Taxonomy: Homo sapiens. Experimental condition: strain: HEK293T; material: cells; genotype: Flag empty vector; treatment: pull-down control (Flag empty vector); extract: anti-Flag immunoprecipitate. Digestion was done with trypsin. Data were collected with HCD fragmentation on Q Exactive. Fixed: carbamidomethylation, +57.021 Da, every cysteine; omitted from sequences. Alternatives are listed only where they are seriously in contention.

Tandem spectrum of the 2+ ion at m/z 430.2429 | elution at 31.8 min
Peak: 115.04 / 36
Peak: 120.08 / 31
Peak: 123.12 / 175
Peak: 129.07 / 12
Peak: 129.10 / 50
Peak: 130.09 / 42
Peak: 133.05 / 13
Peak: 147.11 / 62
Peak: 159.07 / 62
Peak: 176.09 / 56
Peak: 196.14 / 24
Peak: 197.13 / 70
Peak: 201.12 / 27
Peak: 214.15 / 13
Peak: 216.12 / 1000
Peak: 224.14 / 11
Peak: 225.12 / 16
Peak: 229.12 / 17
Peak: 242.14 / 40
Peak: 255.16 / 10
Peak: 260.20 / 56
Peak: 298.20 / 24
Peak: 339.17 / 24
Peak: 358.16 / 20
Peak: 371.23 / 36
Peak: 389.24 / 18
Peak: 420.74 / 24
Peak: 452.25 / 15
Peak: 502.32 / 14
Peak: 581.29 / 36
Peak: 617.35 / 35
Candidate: EIDELIK (0.70) / other (0.30)
Observed mass: 858.471 Da
Peak assignments:
Peak: 115.04 / 36 = ?
Peak: 120.08 / 31 = ?
Peak: 123.12 / 175 = ?
Peak: 129.07 / 12 = ?
Peak: 129.10 / 50 = y1-H2O
Peak: 130.09 / 42 = y1-NH3
Peak: 133.05 / 13 = ?
Peak: 147.11 / 62 = y1
Peak: 159.07 / 62 = ?
Peak: 176.09 / 56 = ?
Peak: 196.14 / 24 = ?
Peak: 197.13 / 70 = ?
Peak: 201.12 / 27 = ?
Peak: 214.15 / 13 = ?
Peak: 216.12 / 1000 = ?
Peak: 224.14 / 11 = ?
Peak: 225.12 / 16 = b2-H2O
Peak: 229.12 / 17 = ?
Peak: 242.14 / 40 = ?
Peak: 255.16 / 10 = ?
Peak: 260.20 / 56 = y2
Peak: 298.20 / 24 = ?
Peak: 339.17 / 24 = ?
Peak: 358.16 / 20 = b3
Peak: 371.23 / 36 = ?
Peak: 389.24 / 18 = ?
Peak: 420.74 / 24 = ?
Peak: 452.25 / 15 = ?
Peak: 502.32 / 14 = y4
Peak: 581.29 / 36 = ?
Peak: 617.35 / 35 = y5